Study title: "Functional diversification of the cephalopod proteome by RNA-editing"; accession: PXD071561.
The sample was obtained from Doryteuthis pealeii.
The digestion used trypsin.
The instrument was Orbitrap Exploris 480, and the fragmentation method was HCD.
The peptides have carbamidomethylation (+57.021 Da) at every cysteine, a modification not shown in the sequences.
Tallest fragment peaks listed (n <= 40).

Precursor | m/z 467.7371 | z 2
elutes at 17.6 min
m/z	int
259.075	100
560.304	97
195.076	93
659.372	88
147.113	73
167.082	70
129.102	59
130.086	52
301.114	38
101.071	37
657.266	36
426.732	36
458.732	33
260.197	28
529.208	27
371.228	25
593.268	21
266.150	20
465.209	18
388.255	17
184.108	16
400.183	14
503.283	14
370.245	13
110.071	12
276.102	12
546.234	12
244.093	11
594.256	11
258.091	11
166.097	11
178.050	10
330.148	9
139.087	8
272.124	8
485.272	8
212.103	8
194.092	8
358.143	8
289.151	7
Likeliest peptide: QM(ox)VGDQLK
How sure: confident, 99%
Elemental formula: C38H67N11O14S
Theoretical neutral mass: 933.4590 Da
Bonds covered: 6 of 7
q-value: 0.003
Neutral mass: 933.460 Da
Annotation: a1 = 101.071; y1-H2O = 129.102; y1-NH3 = 130.086; y1 = 147.113; b2-CH4SO = 212.103; int(DQ) = 244.093; b2-H2O = 258.091; b2-NH3 = 259.075; y2 = 260.197; int(VGD) = 272.124; b2 = 276.102; int(GDQ) = 301.114; b3-NH3 = 358.143; y3-H2O = 370.245; y3-NH3 = 371.228; y3 = 388.255; int(VGDQ) = 400.183; precursor-H2O^2+ = 458.732; y4-H2O = 485.272; y4 = 503.283; b5-H2O = 529.208; y5 = 560.304; b6-H2O = 657.266; y6 = 659.372